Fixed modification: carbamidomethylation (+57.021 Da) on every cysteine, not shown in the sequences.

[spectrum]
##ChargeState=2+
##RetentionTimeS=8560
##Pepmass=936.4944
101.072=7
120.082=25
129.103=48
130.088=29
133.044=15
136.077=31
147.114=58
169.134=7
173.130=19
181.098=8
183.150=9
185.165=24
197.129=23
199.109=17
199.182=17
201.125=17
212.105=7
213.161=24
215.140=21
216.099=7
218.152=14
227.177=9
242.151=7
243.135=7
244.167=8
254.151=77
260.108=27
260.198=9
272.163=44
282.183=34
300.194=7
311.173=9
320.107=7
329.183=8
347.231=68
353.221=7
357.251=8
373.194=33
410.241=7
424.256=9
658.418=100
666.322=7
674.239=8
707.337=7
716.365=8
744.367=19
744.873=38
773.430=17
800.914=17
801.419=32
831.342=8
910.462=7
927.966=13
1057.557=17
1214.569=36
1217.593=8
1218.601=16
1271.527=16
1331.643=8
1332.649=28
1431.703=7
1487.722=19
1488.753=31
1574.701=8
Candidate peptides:
- ASIIGVNCHFDPTISLK - 0.99
Cleavages seen: 10 of 16
From protein: Betaine--homocysteine S-methyltransferase 1 (BHMT, Q93088)
Location: 210-226
Taxon: Homo sapiens
Precursor neutral mass: 1870.974 Da
Residues the ladder does not order: A1-I3, G5-V6, H9-F10, P12-I14
Peak annotations: {"y6+": 658.418, "b3-H2O+": 254.151, "y3+": 347.231, "y1+": 147.114, "y1-H2O+": 129.103, "b3+": 272.163, "b11+": 1214.569, "y14++ iso1": 801.419, "y1-NH3+": 130.088, "F immonium": 120.082, "TI-H2O internal": 197.129, "TI internal": 215.140, "y13++": 744.367, "SI-CO internal": 173.130, "y13+": 1487.722, "SI internal": 201.125, "y9+": 1057.557, "y7+": 773.430, "II-CO internal": 199.182, "y14++": 800.914, "PT internal": 199.109, "C(cam) immonium": 133.044, "precursor-NH3++": 927.966, "b5-H2O+": 424.256, "y2+": 260.198, "II internal": 227.177, "a3+": 244.167, "y11+": 1331.643, "PT-H2O internal": 181.098, "y10+": 1217.593, "y12-NH3++": 707.337, "y11++": 666.322}

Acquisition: Origin (species): Homo sapiens. Experimental condition: method: Q Exactive, LC-MS/MS. Fragmentation was carried out by HCD.